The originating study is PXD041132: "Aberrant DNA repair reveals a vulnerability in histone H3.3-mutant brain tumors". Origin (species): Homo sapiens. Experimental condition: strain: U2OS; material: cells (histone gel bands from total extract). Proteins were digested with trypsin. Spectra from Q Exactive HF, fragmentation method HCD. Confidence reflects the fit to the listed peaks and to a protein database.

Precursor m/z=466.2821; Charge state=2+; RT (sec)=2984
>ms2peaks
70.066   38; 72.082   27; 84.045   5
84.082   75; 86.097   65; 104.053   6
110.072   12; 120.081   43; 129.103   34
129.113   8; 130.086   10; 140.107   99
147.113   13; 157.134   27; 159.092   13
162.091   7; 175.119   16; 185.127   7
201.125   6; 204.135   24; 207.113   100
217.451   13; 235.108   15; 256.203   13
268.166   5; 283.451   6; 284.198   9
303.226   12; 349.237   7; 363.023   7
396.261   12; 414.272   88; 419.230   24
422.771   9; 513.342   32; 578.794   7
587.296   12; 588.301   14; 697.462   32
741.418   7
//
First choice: SFK(prop)VPLGK
Certainty: fairly confident
PTMs: propionylation on K3; Theoretical neutral mass: 930.5539 Da; Mass error: -4.5 ppm; Share of listed intensity explained: 70%; Bond coverage: 6 of 7; Species: Homo sapiens; Precursor neutral mass: 930.550 Da
Fragment assignments:
* 147.11 = y1
* 204.14 = y2
* 414.27 = y4
* 513.34 = y5
* 697.46 = y6
* 349.24 = y6(2+)
* 422.77 = y7(2+)
* 235.11 = b2
* 419.23 = b3
* 129.10 = y1-18
* 130.09 = y1-17
* 396.26 = y4-18
* 207.11 = a2
* 256.20 = int. K(prop)V-28
* 268.17 = int. PLG
* 284.20 = int. K(prop)V
* 70.07 = imm. P
* 72.08 = imm. V
* 84.08 = imm. K-17
* 86.10 = imm. L/I
* 120.08 = imm. F